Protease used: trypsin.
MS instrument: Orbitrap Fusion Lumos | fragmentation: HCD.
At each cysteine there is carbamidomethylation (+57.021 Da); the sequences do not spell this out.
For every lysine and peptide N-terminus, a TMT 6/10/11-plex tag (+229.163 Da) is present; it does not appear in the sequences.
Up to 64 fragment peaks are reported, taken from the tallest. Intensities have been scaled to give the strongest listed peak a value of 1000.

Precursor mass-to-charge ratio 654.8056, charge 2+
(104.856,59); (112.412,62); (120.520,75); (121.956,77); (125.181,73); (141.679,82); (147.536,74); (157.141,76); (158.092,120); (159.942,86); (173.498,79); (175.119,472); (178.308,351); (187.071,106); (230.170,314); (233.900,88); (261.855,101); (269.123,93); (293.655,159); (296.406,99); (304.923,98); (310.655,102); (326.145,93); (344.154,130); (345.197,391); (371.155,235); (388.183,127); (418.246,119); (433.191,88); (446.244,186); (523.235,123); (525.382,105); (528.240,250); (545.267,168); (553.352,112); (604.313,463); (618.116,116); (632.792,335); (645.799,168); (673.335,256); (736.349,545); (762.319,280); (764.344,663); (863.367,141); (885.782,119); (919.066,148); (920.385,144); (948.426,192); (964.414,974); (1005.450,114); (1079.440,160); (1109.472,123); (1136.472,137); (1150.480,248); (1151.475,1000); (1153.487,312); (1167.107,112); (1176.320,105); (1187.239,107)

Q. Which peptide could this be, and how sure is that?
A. DTTGCPSGER
ID confidence: very strong, 99%

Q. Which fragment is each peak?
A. 158.092 -> y1-NH3, 175.119 -> y1, 187.071 -> int(GE), 230.170 -> intact tag, 344.154 -> y3-NH3, 345.197 -> b1, 371.155 -> int(PSGE), 418.246 -> a2, 446.244 -> b2, 528.240 -> y5-NH3, 545.267 -> y5, 604.313 -> b4, 645.799 -> prec-H2O^2+, 736.349 -> a5, 762.319 -> y7, 764.344 -> b5, 863.367 -> y8, 948.426 -> b7, 964.414 -> y9, 1005.450 -> b8

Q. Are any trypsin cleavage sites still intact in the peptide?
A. None.

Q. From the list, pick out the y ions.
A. y1, y5, y7, y8 and y9.